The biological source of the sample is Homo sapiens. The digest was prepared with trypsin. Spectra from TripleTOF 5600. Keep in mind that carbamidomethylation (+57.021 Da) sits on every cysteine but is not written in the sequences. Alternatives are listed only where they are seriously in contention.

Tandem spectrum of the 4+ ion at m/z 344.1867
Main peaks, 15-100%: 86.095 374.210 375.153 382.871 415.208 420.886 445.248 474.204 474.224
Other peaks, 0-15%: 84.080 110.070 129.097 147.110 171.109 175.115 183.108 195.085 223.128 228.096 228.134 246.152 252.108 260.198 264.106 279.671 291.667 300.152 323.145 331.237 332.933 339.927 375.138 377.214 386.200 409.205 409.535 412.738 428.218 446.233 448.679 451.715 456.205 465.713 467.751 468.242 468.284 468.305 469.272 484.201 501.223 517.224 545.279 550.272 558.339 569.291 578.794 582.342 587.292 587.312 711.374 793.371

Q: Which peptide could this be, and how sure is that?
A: {"LNGHQLENHALK": "very strong"}

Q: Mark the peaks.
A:
  84.080 imm. K-NH3
  86.095 imm. L/I
  110.070 imm. H
  147.110 y(1)
  228.134 b(2)
  260.198 y(2)
  291.667 y(5)(2+)
  323.145 GHQ internal
  331.237 y(3)
  339.927 precursor-NH3(4+)
  382.871 y(10)(3+)
  412.738 y(7)(2+)
  420.886 y(11)(3+)
  467.751 y(8)-H2O(2+)
  468.242 y(8)-NH3(2+)
  468.284 y(4)
  550.272 b(5)
  582.342 y(5)
  711.374 y(6)

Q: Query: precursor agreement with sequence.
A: Error -2.5 ppm vs. calculated m/z 344.1876.

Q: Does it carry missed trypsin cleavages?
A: Zero missed sites.